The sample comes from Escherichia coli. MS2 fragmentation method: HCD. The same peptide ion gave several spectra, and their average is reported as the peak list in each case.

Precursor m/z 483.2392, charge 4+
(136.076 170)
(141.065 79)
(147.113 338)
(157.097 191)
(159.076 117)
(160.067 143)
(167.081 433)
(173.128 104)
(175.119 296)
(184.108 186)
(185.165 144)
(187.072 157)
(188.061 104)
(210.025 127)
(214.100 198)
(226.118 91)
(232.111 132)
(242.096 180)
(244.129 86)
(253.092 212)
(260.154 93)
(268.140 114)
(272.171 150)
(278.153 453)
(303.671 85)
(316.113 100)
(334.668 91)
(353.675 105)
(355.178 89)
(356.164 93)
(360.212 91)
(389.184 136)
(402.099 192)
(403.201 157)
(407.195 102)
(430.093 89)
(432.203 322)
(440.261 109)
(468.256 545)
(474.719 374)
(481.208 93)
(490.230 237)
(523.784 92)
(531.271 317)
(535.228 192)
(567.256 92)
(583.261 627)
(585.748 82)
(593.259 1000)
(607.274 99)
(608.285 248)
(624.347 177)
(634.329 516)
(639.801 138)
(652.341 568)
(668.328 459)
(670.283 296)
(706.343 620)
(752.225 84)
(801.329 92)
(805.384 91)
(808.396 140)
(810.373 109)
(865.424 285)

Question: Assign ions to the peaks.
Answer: 175.119 (y1); 272.171 (y2); 432.203 (y3); 531.271 (y4); 668.328 (y5); 334.668 (y5++); 805.384 (y6); 403.201 (y6++); 490.230 (y8++); 583.261 (y10++); 639.801 (y11++); 268.140 (b2); 468.256 (b4); 652.341 (b6); 226.118 (b4-NH3++); 634.329 (b6-H2O); 440.261 (a4); 624.347 (a6)

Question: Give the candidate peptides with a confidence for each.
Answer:
1. Q(pyro)RLSPSLGESSHHVC(cam)PR - 0.99

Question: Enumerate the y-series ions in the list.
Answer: y1, y2, y3, y4, y5, y6, y8, y10 and y11.